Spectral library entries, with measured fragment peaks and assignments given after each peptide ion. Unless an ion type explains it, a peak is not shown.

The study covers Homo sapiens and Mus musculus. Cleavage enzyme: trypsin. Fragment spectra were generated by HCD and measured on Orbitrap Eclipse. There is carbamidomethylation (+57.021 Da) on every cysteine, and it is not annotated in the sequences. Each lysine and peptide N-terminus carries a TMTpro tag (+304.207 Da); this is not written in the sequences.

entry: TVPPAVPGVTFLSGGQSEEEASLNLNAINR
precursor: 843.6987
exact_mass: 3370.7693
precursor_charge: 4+
productMz: [120.08, 155.08, 175.12, 201.12, 217.08, 228.13, 254.15, 266.15, 289.16, 305.21, 355.20, 365.22, 406.26, 473.28, 477.34, 487.32, 502.27, 505.33, 587.33, 615.35, 700.41, 742.48, 770.47, 814.45, 841.54, 869.54, 927.54, 1014.57, 1085.60, 1214.65, 1343.69]
RelativeIntensity: [9, 22, 18, 7, 5, 7, 15, 8, 10, 9, 8, 8, 31, 9, 9, 11, 7, 100, 15, 5, 13, 6, 37, 28, 6, 48, 11, 17, 14, 7, 10]
ann: ["immonium F", "internal PG", "y1", "internal VT", "internal SE", "internal LN", "internal VPG", "internal PPA", "y2", "whole tag", "internal PGVT", "internal VPPA", "b1", "y4", "a2", "b2-H2O", "internal PGVTF", "b2", "y5", "internal PGVTFL", "y6", "a5", "b5", "y7", "a6", "b6", "y8", "y9", "y10", "y11", "y12"]
Match confidence: 99%